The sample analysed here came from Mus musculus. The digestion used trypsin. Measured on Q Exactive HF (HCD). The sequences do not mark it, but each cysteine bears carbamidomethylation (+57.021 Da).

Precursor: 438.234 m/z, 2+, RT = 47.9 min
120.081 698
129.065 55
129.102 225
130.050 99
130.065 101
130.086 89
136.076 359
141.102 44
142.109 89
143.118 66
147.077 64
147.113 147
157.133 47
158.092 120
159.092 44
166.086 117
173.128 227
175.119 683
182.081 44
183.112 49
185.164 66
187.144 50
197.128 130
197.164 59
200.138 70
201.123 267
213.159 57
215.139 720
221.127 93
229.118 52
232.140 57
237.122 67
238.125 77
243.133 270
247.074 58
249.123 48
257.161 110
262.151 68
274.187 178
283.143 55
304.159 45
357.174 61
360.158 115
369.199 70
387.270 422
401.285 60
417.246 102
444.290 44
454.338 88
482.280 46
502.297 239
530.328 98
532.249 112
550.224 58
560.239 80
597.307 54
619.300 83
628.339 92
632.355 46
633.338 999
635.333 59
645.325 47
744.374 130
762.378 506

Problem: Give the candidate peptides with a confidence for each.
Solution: LEMDLVR (99%)

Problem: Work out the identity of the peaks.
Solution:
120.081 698 ?
129.065 55 ?
129.102 225 ?
130.050 99 ?
130.065 101 ?
130.086 89 ?
136.076 359 ?
141.102 44 ?
142.109 89 ?
143.118 66 ?
147.077 64 ?
147.113 147 ?
157.133 47 ?
158.092 120 y1-NH3
159.092 44 ?
166.086 117 ?
173.128 227 ?
175.119 683 y1
182.081 44 ?
183.112 49 ?
185.164 66 int. LV-CO
187.144 50 ?
197.128 130 ?
197.164 59 ?
200.138 70 ?
201.123 267 int. DL-CO
213.159 57 int. LV
215.139 720 a2
221.127 93 ?
229.118 52 int. DL
232.140 57 ?
237.122 67 ?
238.125 77 ?
243.133 270 b2
247.074 58 int. MD
249.123 48 ?
257.161 110 y2-NH3
262.151 68 ?
274.187 178 y2
283.143 55 ?
304.159 45 ?
357.174 61 ?
360.158 115 int. MDL
369.199 70 ?
387.270 422 y3
401.285 60 ?
417.246 102 ?
444.290 44 ?
454.338 88 ?
482.280 46 ?
502.297 239 y4
530.328 98 ?
532.249 112 ?
550.224 58 ?
560.239 80 ?
597.307 54 ?
619.300 83 ?
628.339 92 ?
632.355 46 ?
633.338 999 y5
635.333 59 ?
645.325 47 ?
744.374 130 y6-H2O
762.378 506 y6

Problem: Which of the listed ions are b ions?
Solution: b2.

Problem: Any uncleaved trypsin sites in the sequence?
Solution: None.

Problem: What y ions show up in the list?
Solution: y1, y2, y3, y4, y5 and y6.

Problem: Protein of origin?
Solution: Protein Daple (Ccdc88c, Q6VGS5), residues 328 to 334.